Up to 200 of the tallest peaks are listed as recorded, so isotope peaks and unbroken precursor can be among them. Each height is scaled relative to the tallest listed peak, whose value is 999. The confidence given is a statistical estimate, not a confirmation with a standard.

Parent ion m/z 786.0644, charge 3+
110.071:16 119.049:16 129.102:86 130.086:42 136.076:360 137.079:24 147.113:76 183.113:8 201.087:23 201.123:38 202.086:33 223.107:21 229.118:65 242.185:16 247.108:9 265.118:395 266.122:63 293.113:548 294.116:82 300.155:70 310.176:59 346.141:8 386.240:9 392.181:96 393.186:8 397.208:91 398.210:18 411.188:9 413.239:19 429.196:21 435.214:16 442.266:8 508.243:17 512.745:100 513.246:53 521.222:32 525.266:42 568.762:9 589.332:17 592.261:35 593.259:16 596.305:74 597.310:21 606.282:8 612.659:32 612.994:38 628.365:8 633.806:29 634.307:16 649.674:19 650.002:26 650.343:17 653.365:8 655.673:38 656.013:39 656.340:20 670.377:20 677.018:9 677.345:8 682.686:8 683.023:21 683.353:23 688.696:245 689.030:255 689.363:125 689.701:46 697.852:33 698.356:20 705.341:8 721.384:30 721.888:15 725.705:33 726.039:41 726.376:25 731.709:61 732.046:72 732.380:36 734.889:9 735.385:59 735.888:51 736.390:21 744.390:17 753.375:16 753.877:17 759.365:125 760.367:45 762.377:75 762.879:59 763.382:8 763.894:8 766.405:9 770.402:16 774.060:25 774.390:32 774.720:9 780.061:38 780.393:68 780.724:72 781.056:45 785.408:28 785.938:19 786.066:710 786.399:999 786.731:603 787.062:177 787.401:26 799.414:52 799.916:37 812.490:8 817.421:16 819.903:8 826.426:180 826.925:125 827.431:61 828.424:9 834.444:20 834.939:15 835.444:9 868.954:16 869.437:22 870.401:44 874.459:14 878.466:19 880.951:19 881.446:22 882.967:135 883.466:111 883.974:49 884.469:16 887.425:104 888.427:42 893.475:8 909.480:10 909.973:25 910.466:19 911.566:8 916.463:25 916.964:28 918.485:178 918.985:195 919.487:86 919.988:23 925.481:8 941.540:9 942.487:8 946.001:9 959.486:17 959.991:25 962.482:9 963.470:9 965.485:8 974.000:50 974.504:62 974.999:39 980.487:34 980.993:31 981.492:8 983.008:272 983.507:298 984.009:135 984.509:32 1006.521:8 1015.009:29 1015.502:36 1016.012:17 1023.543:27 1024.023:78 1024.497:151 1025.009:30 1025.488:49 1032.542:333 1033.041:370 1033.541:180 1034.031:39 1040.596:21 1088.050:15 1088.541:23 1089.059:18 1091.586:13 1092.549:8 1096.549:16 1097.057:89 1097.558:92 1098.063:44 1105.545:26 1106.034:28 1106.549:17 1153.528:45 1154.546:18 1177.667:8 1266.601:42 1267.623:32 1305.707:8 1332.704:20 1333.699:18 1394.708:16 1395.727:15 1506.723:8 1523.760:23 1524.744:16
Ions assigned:
ion	m/z
imm H	110.071
y1-H2O	129.102
y1-NH3	130.086
imm Y	136.076
imm Y isotope	137.079
y1	147.113
int(EA)	201.087
int(EV-CO)	201.123
int(EV)	229.118
int(LK)	242.185
a2	265.118
a2 isotope	266.122
b2	293.113
b2 isotope	294.116
int(VEA)	300.155
y2	310.176
int(KEK)	386.240
b3	392.181
b3 isotope	393.186
y3	397.208
y3 isotope	398.210
int(VEAL)	413.239
int(EVEA)	429.196
y7-H2O++	435.214
int(EALK)	442.266
y4-NH3	508.243
y8++	512.745
y8++ isotope	513.246
b4	521.222
y4	525.266
b5	592.261
y5	596.305
y5 isotope	597.310
y10++	633.806
y10++ isotope	634.307
y16+++	655.673
y16+++ isotope	656.013
y17+++	688.696
y17+++ isotope	689.030
y17+++ 2nd isotope	689.363
y17+++ 3rd isotope	689.701
y11++	697.852
y11++ isotope	698.356
b6	705.341
y18+++	731.709
y18+++ isotope	732.046
y18+++ 2nd isotope	732.380
b12++	735.385
b12++ isotope	735.888
b12++ 2nd isotope	736.390
y12-H2O++	753.375
y12-H2O++ isotope	753.877
y6	759.365
y6 isotope	760.367
y12++	762.377
y12++ isotope	762.879
y12++ 2nd isotope	763.382
p-H2O+++	780.061
p-NH3+++	780.393
p-NH3+++ isotope	780.724
p-NH3+++ 2nd isotope	781.056
p+++	786.066
p+++ isotope	786.399
p+++ 2nd isotope	786.731
p+++ 3rd isotope	787.062
b13++	799.414
b13++ isotope	799.916
y13-H2O++	817.421
y13++	826.426
y13++ isotope	826.925
y13++ 2nd isotope	827.431
y7-NH3	870.401
y14-NH3++	874.459
b14++	880.951
b14++ isotope	881.446
y14++	882.967
y14++ isotope	883.466
y14++ 2nd isotope	883.974
y14++ 3rd isotope	884.469
y7	887.425
y7 isotope	888.427
y15-H2O++	909.480
y15-NH3++	909.973
y15-NH3++ isotope	910.466
b15++	916.463
b15++ isotope	916.964
y15++	918.485
y15++ isotope	918.985
y15++ 2nd isotope	919.487
y15++ 3rd isotope	919.988
b8	962.482
y16-H2O++	974.000
y16-H2O++ isotope	974.504
y16-H2O++ 2nd isotope	974.999
b16++	980.487
b16++ isotope	980.993
b16++ 2nd isotope	981.492
y16++	983.008
y16++ isotope	983.507
y16++ 2nd isotope	984.009
y16++ 3rd isotope	984.509
b17-H2O++	1015.009
y17-H2O++	1023.543
y17++	1032.542
y17++ isotope	1033.041
y17++ 2nd isotope	1033.541
y18-H2O++	1088.050
y18-NH3++	1088.541
y18++	1097.057
y18++ isotope	1097.558
y18++ 2nd isotope	1098.063
b18++	1105.545
y9	1153.528
y10	1266.601
b11	1332.704
b11 isotope	1333.699
y11	1394.708
y12-NH3	1506.723
y12	1523.760
Possible peptides: {"YEVEALKEKLEHQYAQSYK": "almost certain, 99%"}
Modified residues: none
Mass error: -1.4 ppm
Intensity explained: 87%
Stretches of unproven order: none

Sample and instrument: Sample origin: Homo sapiens. The protease used was trypsin. Note that fragmentation was by HCD.